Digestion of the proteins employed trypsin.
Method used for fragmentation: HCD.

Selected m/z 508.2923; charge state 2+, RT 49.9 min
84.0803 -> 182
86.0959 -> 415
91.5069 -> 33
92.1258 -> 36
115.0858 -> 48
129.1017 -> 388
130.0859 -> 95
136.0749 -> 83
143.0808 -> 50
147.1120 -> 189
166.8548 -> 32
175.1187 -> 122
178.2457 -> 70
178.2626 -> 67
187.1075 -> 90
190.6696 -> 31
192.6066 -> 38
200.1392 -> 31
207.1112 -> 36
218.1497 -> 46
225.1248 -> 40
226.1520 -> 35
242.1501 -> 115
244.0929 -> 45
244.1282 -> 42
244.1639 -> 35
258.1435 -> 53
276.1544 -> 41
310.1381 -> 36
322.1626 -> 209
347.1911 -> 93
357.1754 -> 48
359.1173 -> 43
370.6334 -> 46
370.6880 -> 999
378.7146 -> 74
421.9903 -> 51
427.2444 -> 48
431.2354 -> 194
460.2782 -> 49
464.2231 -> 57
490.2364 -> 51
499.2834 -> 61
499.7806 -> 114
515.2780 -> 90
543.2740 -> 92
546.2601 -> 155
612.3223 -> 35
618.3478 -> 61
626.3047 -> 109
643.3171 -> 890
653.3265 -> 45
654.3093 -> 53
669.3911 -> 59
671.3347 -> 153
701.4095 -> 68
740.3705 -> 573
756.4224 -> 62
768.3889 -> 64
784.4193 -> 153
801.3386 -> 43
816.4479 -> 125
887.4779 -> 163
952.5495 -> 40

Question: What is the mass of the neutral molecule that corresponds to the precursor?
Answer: 1014.570 Da; that is (m/z − 1.00728) times 2.

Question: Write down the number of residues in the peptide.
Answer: Peptide length = 10 residues.

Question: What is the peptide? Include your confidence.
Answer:
1. KADGALIAEK (confidence 99%)

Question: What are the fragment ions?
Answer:
Imm-L/I	86.0959
y1-18	129.1017
y1	147.1120
Imm-K-17	84.0803
y9	887.4779
y8	816.4479
internal-GAL	242.1501
parent-17^2	499.7806
y1-17	130.0859
y3	347.1911
y7	701.4095
parent-18^2	499.2834
b7	669.3911
y2-18	258.1435
y4	460.2782
internal-DGAL	357.1754
internal-ADG	244.0929
y2	276.1544
b2	200.1392

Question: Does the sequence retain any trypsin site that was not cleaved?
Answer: n = 1; after K1.